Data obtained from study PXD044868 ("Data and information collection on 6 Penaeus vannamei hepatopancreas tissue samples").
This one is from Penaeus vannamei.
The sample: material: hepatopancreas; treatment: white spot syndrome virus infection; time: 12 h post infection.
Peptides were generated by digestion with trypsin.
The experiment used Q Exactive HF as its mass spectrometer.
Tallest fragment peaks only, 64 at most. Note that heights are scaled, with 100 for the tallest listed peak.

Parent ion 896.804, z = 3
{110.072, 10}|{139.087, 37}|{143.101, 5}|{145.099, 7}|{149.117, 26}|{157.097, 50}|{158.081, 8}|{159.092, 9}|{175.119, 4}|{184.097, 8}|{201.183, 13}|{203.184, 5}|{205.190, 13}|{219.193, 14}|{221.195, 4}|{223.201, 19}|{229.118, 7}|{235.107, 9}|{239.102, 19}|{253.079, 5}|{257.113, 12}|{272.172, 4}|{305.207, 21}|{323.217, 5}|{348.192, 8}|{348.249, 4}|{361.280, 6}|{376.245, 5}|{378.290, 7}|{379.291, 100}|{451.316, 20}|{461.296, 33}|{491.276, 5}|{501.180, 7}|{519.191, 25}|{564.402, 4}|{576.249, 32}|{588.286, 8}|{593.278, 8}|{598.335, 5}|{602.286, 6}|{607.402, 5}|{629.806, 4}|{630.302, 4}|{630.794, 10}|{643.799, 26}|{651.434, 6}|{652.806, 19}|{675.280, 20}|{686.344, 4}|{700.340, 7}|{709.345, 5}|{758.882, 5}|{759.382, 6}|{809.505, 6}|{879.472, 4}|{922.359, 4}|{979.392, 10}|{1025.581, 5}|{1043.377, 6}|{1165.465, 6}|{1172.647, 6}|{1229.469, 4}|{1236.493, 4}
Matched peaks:
y1	451.316
y2	564.402
y3	651.434
y5	809.505
y7	1025.581
y8	1172.647
b2	235.107
b3	348.192
b5	598.335
b10 2+	602.286
b11 2+	652.806
b12 2+	709.345
b13 2+	758.882
b10-H2O 2+	593.278
b11-H2O 2+	643.799
b12-H2O 2+	700.340
int. HHED	519.191
imm H	110.072
b13 2+ iso1	759.382
ID: YAILHHEDSHTIVFESGTSIK[iTRAQ8plex]
Assignment confidence: 0.99
Modifications: an iTRAQ 8-plex tag on K21
Elemental formula: C114[13C]7H186N31[15N]O37
Share of listed intensity explained: 24%
Cleavages seen: 12 of 20
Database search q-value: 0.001
Precursor neutral mass: 2687.390 Da